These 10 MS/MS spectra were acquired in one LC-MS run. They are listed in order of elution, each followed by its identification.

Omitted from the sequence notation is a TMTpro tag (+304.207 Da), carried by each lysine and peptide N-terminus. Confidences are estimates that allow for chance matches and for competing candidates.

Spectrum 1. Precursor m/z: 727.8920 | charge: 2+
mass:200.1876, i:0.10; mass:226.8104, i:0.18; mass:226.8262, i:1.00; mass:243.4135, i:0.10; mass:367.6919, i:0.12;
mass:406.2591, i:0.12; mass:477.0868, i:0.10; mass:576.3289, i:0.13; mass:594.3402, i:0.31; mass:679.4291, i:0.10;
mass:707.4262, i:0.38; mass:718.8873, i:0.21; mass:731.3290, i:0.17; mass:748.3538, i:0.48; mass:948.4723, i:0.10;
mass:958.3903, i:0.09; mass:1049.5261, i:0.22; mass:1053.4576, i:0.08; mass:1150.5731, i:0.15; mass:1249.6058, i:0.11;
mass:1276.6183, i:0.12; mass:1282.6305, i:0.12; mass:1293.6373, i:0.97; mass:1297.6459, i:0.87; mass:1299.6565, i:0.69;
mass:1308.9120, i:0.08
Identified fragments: 748.3538 -> y7, 948.4723 -> y9 +SI, 1049.5261 -> y10 +T, 406.2591 -> b1 +T, 594.3402 -> b3 +TS, 707.4262 -> b4 +I, 731.3290 -> y7-17, 576.3289 -> b3-18, 679.4291 -> a4, 718.8873 -> precursor-18^2
Assignment: TTSIPTSSSNR [90%]

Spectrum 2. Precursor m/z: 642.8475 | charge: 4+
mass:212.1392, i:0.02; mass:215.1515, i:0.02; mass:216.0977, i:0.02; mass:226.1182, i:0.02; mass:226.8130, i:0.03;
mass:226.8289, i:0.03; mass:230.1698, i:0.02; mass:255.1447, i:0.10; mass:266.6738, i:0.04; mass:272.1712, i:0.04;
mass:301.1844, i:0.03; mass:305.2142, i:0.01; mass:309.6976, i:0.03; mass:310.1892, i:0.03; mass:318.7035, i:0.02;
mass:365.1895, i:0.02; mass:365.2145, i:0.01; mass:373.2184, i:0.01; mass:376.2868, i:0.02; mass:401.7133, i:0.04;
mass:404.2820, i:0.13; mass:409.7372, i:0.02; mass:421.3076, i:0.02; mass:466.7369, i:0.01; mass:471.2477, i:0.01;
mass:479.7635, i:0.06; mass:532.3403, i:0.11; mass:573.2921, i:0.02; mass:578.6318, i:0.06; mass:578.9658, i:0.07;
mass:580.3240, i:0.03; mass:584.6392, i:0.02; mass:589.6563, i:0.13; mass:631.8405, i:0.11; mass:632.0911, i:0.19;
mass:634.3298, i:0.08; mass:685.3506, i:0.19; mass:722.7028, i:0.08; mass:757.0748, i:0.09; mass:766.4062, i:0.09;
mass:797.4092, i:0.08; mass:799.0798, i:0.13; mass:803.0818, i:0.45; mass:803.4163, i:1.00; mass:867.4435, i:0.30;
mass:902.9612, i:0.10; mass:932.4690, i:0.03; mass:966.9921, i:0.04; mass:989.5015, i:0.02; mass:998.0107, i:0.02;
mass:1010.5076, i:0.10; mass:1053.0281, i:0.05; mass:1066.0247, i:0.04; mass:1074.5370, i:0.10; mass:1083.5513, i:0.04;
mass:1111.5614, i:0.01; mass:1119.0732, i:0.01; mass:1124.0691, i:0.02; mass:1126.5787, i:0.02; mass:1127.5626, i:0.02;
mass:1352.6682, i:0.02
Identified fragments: 272.1712 -> y2 +PR, 373.2184 -> y3 +T, 634.3298 -> y6 +GGF, 401.7133 -> y8^2 +PA, 479.7635 -> y9^2 +R, 685.3506 -> y13^2, 404.2820 -> b1 +V, 532.3403 -> b2 +Q, 589.6563 -> b13^3, 766.4062 -> b19^3, 255.1447 -> y2-17, 471.2477 -> y9-17^2, 1126.5787 -> y11-18, 1127.5626 -> y11-17, 1352.6682 -> y13-17, 867.4435 -> y16-17^2, 902.9612 -> y17-17^2, 966.9921 -> y18-17^2, 1010.5076 -> y19-17^2, 1074.5370 -> y20-17^2, 376.2868 -> a1, 226.1182 -> int PAG, 305.2142 -> whole tag
Assignment: VQSQAPQRPQGERPAGGFTPR [90%]

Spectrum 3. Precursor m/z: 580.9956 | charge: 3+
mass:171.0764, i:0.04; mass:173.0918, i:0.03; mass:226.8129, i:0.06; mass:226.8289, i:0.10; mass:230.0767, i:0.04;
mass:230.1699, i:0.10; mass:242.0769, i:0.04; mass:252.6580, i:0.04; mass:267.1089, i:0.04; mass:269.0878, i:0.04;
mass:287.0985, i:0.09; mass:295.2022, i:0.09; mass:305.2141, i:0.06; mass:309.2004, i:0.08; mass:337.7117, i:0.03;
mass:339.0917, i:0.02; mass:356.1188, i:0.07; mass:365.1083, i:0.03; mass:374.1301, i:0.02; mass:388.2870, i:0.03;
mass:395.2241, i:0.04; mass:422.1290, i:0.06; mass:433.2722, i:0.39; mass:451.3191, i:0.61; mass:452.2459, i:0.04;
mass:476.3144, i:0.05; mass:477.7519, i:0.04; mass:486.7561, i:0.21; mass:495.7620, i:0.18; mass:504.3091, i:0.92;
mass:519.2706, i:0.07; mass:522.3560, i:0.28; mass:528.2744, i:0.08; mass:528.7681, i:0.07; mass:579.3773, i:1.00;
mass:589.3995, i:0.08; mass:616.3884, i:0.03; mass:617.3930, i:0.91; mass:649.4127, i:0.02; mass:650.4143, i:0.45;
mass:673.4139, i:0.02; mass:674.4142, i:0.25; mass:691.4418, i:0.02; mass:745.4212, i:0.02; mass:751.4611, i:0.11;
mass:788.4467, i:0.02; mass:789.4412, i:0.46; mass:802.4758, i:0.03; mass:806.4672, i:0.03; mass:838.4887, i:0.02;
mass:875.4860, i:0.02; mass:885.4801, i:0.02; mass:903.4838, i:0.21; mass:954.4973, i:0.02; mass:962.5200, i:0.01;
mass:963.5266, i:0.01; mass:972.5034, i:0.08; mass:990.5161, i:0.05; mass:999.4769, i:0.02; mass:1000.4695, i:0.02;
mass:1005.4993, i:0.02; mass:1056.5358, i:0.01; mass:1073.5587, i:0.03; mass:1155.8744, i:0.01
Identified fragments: 451.3191 -> y1 +K, 522.3560 -> y2 +A, 579.3773 -> y3 +G, 650.4143 -> y4 +A, 751.4611 -> y5 +T, 838.4887 -> y6 +S, 433.2722 -> b1 +Q, 504.3091 -> b2 +A, 617.3930 -> b3 +I, 674.4142 -> b4 +G, 789.4412 -> b5 +D, 903.4838 -> b6 +N, 990.5161 -> b7 +S, 885.4801 -> b6-18, 972.5034 -> b7-18, 1073.5587 -> b8-18, 476.3144 -> a2, 589.3995 -> a3, 875.4860 -> a6, 962.5200 -> a7, 173.0918 -> int TA, 230.0767 -> int DN, 287.0985 -> int GDN, 374.1301 -> int GDNS, 305.2141 -> whole tag, 963.5266 -> a7+i
Assignment: QAIGDNSTAGAK [99%]

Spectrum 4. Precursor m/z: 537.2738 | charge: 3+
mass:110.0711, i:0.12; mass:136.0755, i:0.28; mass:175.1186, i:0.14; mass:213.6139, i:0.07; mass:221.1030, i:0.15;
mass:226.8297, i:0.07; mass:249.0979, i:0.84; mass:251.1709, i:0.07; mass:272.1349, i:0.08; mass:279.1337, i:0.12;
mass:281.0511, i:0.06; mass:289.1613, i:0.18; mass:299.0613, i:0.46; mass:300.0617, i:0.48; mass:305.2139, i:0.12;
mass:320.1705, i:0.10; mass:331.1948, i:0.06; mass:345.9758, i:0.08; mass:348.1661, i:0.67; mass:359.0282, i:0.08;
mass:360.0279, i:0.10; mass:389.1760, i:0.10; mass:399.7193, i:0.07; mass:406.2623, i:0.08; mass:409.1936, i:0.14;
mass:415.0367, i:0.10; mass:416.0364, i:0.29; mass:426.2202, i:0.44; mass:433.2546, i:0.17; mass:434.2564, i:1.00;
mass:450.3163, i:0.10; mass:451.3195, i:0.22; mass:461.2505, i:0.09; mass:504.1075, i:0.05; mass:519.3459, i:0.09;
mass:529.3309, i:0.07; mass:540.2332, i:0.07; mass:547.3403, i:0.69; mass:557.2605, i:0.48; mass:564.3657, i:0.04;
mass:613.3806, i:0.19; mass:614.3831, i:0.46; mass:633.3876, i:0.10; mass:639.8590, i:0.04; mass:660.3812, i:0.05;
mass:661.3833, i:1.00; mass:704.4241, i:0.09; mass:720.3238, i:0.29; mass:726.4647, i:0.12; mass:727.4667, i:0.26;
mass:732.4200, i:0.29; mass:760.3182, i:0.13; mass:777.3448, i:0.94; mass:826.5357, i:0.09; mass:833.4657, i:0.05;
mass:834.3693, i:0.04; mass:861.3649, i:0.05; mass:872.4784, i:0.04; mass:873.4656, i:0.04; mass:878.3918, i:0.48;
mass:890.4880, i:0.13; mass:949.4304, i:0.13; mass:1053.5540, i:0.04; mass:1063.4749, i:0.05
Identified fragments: 175.1186 -> y1 +R, 289.1613 -> y2 +N, 426.2202 -> y3 +H, 213.6139 -> y3^2, 557.2605 -> y4 +M, 279.1337 -> y4^2, 720.3238 -> y5 +Y, 777.3448 -> y6 +G, 389.1760 -> y6^2, 878.3918 -> y7 +T, 949.4304 -> y8 +A, 1063.4749 -> y9 +N, 434.2564 -> b1 +E, 547.3403 -> b2 +L, 661.3833 -> b3 +N, 732.4200 -> b4 +A, 833.4657 -> b5 +T, 890.4880 -> b6 +G, 1053.5540 -> b7 +Y, 272.1349 -> y2-17, 409.1936 -> y3-17, 540.2332 -> y4-17, 760.3182 -> y6-17, 861.3649 -> y7-17, 529.3309 -> b2-18, 872.4784 -> b6-18, 873.4656 -> b6-17, 406.2623 -> a1, 519.3459 -> a2, 633.3876 -> a3, 704.4241 -> a4, 110.0711 -> Imm-H, 136.0755 -> Imm-Y, 305.2139 -> whole tag
Assignment: ELNATGYMHNR [99%]

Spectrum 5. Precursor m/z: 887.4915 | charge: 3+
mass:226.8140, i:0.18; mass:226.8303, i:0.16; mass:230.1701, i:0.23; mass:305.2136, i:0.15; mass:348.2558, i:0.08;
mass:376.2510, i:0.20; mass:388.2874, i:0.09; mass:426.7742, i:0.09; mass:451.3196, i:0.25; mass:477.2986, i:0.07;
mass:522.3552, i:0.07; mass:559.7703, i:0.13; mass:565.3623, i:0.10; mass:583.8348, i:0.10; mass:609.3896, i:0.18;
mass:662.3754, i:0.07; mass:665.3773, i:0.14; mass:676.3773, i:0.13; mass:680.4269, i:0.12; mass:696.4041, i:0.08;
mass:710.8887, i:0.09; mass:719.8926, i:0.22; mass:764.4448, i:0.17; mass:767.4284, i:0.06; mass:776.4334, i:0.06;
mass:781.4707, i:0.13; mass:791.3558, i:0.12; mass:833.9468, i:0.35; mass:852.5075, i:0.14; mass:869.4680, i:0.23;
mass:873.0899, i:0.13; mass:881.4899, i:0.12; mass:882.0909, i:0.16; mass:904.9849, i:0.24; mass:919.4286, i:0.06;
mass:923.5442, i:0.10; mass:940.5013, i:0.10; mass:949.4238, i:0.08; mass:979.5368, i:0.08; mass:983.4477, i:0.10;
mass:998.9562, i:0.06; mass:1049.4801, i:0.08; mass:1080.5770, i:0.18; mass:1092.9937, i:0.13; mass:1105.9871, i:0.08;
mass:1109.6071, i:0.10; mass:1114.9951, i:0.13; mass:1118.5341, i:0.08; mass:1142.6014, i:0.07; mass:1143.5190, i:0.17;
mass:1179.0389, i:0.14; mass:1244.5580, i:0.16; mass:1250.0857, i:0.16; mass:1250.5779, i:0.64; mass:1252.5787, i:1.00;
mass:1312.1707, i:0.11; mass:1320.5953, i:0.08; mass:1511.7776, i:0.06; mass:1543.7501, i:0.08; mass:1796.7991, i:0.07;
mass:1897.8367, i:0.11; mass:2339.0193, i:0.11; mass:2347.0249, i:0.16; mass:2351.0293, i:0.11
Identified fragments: 451.3196 -> y1 +K, 522.3552 -> y2 +A, 609.3896 -> y3 +S, 680.4269 -> y4 +A, 781.4707 -> y5 +T, 852.5075 -> y6 +A, 923.5442 -> y7 +A, 1109.6071 -> y9 +DA, 426.7742 -> b2^2 +KD, 583.8348 -> b5^2 +ANE, 676.3773 -> b7^2 +GQ, 719.8926 -> b8^2 +S, 776.4334 -> b9^2 +I, 833.9468 -> b10^2 +D, 869.4680 -> b11^2 +A, 904.9849 -> b12^2 +A, 940.5013 -> b13^2 +A, 764.4448 -> y5-17, 710.8887 -> b8-18^2, 767.4284 -> b9-18^2, 881.4899 -> precursor-18^3, 305.2136 -> whole tag
Assignment: KDANEGQSIDAAATASAK [99%]

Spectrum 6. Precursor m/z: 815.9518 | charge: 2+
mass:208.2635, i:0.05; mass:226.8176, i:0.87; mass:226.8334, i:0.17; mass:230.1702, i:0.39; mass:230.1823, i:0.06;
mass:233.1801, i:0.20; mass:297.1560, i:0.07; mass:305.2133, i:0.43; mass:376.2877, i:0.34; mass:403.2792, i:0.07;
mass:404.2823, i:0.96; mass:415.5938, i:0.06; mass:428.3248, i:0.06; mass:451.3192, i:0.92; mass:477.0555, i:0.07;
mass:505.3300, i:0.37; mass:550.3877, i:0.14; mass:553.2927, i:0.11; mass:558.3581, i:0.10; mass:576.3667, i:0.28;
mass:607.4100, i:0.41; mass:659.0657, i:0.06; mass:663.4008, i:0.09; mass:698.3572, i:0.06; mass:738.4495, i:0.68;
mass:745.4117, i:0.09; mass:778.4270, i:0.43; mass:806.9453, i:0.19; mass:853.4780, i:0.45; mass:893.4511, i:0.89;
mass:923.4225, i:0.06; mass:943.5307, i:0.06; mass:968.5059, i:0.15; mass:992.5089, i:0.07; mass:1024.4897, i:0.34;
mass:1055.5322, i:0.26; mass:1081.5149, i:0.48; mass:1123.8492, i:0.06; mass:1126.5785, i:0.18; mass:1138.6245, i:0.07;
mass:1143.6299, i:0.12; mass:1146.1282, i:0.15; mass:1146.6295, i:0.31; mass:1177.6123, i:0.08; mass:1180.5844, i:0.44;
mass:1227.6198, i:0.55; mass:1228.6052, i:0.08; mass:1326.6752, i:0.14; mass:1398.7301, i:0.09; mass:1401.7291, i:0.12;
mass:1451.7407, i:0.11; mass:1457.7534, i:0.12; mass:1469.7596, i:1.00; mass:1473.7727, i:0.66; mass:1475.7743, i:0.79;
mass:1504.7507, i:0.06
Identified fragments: 451.3192 -> y1 +K, 550.3877 -> y2 +V, 607.4100 -> y3 +G, 738.4495 -> y4 +M, 853.4780 -> y5 +D, 968.5059 -> y6 +D, 1055.5322 -> y7 +S, 1126.5785 -> y8 +A, 1227.6198 -> y9 +T, 404.2823 -> b1 +V, 505.3300 -> b2 +T, 576.3667 -> b3 +A, 663.4008 -> b4 +S, 778.4270 -> b5 +D, 893.4511 -> b6 +D, 1024.4897 -> b7 +M, 1081.5149 -> b8 +G, 1180.5844 -> b9 +V, 558.3581 -> b3-18, 376.2877 -> a1, 806.9453 -> precursor-18^2, 305.2133 -> whole tag
Assignment: VTASDDMGVK [99%]

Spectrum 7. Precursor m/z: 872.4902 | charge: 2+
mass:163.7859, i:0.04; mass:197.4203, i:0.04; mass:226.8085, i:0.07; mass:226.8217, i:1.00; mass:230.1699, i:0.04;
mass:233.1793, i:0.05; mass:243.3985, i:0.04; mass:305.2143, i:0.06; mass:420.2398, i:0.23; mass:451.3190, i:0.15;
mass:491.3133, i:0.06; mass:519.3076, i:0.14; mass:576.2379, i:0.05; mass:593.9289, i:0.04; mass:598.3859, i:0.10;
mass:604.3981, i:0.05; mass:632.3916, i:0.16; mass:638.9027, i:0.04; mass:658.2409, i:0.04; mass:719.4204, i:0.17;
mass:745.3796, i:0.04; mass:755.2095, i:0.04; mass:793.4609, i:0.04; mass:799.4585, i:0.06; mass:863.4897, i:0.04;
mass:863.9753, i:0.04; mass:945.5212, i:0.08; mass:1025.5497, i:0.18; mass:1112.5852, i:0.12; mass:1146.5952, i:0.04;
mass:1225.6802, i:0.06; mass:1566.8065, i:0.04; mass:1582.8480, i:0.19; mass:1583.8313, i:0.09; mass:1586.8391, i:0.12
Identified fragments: 451.3190 -> y1 +K, 598.3859 -> y2 +F, 799.4585 -> y4 +SN, 1025.5497 -> y6 +PE, 1112.5852 -> y7 +S, 1225.6802 -> y8 +I, 420.2398 -> b1 +D, 519.3076 -> b2 +V, 632.3916 -> b3 +I, 719.4204 -> b4 +S, 945.5212 -> b6 +PE, 1146.5952 -> b8 +SN, 491.3133 -> a2, 604.3981 -> a3, 863.4897 -> precursor-18^2, 863.9753 -> precursor-17^2, 305.2143 -> whole tag
Assignment: DVISPESNFK [99%]

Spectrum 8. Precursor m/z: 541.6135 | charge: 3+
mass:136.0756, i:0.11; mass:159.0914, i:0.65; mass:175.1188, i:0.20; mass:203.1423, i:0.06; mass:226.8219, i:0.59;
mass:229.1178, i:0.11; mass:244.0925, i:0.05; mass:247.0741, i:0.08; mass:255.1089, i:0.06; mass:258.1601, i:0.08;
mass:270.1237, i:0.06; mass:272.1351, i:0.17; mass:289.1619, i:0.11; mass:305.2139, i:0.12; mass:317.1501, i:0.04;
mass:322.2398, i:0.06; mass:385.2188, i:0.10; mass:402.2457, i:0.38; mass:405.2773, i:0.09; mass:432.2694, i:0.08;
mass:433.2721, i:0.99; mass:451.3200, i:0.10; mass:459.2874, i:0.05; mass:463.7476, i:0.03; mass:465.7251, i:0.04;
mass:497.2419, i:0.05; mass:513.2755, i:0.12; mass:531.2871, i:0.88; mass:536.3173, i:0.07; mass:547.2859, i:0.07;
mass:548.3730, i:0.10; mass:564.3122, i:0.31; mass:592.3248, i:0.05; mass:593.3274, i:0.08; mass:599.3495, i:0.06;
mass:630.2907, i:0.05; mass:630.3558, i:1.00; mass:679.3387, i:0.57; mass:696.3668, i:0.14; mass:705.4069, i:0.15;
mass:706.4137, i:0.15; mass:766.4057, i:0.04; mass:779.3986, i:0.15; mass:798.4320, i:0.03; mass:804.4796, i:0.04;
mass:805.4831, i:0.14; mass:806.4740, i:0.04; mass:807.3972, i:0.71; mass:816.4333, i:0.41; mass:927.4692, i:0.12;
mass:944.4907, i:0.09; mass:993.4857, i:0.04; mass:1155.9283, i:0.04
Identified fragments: 175.1188 -> y1 +R, 289.1619 -> y2 +N, 402.2457 -> y3 +L, 531.2871 -> y4 +E, 630.3558 -> y5 +V, 816.4333 -> y6 +W, 944.4907 -> y7 +Q, 433.2721 -> b1 +Q, 564.3122 -> b2 +M, 679.3387 -> b3 +D, 807.3972 -> b4 +Q, 272.1351 -> y2-17, 385.2188 -> y3-17, 513.2755 -> y4-18, 927.4692 -> y7-17, 463.7476 -> y7-18^2, 547.2859 -> b2-17, 405.2773 -> a1, 536.3173 -> a2, 779.3986 -> a4, 229.1178 -> int VE, 244.0925 -> int DQ, 247.0741 -> int MD, 159.0914 -> Imm-W, 305.2139 -> whole tag
Assignment: QMDQWVELNR [99%]

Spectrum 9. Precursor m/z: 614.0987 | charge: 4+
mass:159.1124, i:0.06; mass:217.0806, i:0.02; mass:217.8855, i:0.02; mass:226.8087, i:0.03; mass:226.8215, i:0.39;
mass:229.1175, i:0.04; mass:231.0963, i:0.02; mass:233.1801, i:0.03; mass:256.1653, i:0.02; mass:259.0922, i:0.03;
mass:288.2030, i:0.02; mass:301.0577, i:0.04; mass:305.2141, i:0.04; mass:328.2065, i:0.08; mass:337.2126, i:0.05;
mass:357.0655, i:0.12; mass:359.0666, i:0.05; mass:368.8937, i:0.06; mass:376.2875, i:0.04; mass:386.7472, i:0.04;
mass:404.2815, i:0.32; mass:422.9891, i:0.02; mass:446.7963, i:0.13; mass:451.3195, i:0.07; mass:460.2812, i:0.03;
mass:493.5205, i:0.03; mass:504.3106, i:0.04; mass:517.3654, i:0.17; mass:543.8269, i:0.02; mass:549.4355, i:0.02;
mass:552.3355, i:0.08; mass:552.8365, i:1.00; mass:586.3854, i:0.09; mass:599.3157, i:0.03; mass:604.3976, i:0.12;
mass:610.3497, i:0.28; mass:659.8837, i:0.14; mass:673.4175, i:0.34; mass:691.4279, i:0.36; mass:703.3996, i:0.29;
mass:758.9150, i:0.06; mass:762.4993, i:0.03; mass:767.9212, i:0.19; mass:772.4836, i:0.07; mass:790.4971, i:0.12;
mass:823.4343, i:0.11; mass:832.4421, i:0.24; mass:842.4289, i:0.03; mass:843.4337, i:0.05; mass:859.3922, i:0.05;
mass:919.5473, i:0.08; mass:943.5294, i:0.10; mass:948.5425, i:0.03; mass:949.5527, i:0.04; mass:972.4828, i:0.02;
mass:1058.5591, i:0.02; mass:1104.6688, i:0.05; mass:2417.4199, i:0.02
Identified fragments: 288.2030 -> y2 +IR, 446.7963 -> y5^2 +KTA, 504.3106 -> y6^2 +D, 1104.6688 -> y7 +P, 552.8365 -> y7^2, 368.8937 -> y7^3, 610.3497 -> y8^2 +D, 659.8837 -> y9^2 +V, 703.3996 -> y10^2 +S, 767.9212 -> y11^2 +E, 832.4421 -> y12^2 +E, 404.2815 -> b1 +V, 517.3654 -> b2 +I, 604.3976 -> b3 +S, 691.4279 -> b4 +S, 790.4971 -> b5 +V, 919.5473 -> b6 +E, 543.8269 -> y7-18^2, 758.9150 -> y11-18^2, 823.4343 -> y12-18^2, 586.3854 -> b3-18, 673.4175 -> b4-18, 772.4836 -> b5-18, 376.2875 -> a1, 762.4993 -> a5, 217.0806 -> int ES, 229.1175 -> int VE, 231.0963 -> int EE-28, 259.0922 -> int EE, 305.2141 -> whole tag
Assignment: VISSVEESVDPDKTAIR [99%]

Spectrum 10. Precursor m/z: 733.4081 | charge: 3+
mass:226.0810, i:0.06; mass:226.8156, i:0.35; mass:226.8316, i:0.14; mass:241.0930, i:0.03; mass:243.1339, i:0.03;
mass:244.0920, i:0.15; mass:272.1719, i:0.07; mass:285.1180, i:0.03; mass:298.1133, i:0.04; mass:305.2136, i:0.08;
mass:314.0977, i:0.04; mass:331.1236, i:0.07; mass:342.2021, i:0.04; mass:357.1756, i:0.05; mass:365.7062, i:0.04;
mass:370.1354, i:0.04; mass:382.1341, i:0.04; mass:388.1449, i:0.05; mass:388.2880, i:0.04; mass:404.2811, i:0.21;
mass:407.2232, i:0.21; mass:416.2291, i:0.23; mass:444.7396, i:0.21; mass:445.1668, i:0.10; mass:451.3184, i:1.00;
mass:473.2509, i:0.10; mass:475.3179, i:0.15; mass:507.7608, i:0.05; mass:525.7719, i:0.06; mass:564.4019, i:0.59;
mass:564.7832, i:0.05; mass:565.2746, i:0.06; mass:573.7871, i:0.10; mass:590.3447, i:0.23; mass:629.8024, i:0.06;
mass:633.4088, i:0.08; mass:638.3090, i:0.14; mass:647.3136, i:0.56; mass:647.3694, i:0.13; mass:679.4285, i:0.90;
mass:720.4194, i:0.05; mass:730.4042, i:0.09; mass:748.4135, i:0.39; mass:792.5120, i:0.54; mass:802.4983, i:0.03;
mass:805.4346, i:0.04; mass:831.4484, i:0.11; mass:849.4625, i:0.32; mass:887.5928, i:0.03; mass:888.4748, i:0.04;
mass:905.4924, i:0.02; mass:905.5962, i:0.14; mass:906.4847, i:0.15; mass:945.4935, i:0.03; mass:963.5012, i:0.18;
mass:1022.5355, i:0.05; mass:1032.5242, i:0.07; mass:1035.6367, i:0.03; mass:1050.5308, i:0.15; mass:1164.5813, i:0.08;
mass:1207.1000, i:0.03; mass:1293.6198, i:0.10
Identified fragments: 451.3184 -> y1 +K, 564.4019 -> y2 +L, 679.4285 -> y3 +D, 792.5120 -> y4 +L, 905.5962 -> y5 +L, 404.2811 -> b1 +V, 475.3179 -> b2 +A, 590.3447 -> b3 +D, 647.3694 -> b4 +G, 748.4135 -> b5 +T, 849.4625 -> b6 +T, 906.4847 -> b7 +G, 963.5012 -> b8 +G, 1050.5308 -> b9 +S, 1164.5813 -> b10 +N, 1293.6198 -> b11 +E, 887.5928 -> y5-18, 730.4042 -> b5-18, 831.4484 -> b6-18, 888.4748 -> b7-18, 945.4935 -> b8-18, 1032.5242 -> b9-18, 720.4194 -> a5, 1022.5355 -> a9, 226.0810 -> int NE-18, 243.1339 -> int EL, 244.0920 -> int NE, 331.1236 -> int SNE, 342.2021 -> int LLD, 357.1756 -> int NEL, 388.1449 -> int GSNE, 305.2136 -> whole tag
Assignment: VADGTTGGSNELLDLK [99%]

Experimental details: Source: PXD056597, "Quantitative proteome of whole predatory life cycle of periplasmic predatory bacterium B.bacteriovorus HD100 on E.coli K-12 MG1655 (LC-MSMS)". Taxon: Bdellovibrio bacteriovorus HD100. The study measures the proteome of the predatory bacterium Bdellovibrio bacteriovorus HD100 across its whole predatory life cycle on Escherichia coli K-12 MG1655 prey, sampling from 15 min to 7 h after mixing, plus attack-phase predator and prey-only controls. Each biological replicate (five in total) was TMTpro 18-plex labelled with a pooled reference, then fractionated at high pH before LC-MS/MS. Protease for the digest: trypsin. Which instrument? Orbitrap Fusion Lumos.